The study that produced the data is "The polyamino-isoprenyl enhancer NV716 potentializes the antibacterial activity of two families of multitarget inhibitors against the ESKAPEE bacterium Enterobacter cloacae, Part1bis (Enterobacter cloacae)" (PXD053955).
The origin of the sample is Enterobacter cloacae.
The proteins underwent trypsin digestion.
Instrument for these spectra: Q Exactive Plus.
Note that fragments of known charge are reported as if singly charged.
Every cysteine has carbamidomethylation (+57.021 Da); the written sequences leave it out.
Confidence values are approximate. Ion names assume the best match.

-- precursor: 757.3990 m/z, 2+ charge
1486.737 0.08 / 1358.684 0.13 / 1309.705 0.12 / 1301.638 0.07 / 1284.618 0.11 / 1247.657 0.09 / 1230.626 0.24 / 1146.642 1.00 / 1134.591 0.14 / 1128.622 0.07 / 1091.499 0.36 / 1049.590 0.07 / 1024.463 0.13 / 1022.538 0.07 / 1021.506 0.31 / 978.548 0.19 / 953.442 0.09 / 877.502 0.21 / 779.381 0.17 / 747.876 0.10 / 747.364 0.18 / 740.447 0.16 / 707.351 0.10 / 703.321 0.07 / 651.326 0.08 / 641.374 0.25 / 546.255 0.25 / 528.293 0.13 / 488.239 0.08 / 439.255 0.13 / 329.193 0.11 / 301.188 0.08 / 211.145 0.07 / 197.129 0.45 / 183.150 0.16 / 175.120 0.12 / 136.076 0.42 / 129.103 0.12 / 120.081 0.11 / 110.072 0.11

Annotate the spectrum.
110.07 is imm. H, 120.08 is imm. F, 136.08 is imm. Y, 175.12 is y(1)+, 329.19 is y(3)+, 439.26 is y(8)++, 528.29 is y(5)+, 641.37 is y(6)+, 740.45 is y(7)+, 877.50 is y(8)+, 978.55 is y(9)+, 1049.59 is y(10)+, 1128.62 is y(11)-H2O+, 1146.64 is y(11)+, 1309.71 is y(12)+

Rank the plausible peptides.
- FGYPATHVIQAPGR [0.99]